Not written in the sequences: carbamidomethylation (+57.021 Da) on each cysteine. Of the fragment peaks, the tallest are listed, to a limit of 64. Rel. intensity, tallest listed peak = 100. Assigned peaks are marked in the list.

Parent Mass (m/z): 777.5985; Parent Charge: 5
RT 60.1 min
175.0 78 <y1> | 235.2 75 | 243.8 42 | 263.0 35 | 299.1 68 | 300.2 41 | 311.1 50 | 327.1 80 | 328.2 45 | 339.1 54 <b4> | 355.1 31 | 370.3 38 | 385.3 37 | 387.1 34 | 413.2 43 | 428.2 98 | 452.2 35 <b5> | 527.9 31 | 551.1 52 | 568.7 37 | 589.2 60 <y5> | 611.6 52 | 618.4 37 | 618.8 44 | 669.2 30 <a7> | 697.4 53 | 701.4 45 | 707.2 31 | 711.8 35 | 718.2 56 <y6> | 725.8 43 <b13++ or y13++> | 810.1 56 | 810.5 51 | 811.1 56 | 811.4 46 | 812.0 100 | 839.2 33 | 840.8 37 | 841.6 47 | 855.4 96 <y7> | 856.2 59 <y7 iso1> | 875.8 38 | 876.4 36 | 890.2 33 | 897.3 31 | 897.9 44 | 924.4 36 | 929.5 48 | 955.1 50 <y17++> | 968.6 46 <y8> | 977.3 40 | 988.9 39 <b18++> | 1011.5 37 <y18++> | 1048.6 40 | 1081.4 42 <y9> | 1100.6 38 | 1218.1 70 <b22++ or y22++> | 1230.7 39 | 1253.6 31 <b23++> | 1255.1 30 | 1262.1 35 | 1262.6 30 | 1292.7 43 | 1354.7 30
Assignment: SGGHLMNLKYYVSPSDLLDDKTASPIILHENNVSR
Confidence: almost certain
Share of listed intensity explained: 28%
Backbone bonds with an ion: 11 of 34
Protein: Mediator of RNA polymerase II transcription subunit 1 (MED1, Q15648)
Taxon: Homo sapiens
Residues the ladder does not order: S1-H4, M6-L17, D19-A23, S24-I26, N31-S34

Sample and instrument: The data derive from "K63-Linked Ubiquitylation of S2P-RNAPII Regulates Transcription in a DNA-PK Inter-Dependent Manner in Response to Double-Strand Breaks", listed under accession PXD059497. The sample is from Homo sapiens. Experimental condition: strain: U2OS; material: cell lysate immunoprecipitate; treatment: untreated control; antibody: control IgG; extract: immunoprecipitation, on-bead digestion. The protein sample was treated with trypsin for digestion. Instrument: Orbitrap Fusion Lumos; fragmentation: HCD. Low-resolution MS/MS; allow 0.5 m/z on fragment masses.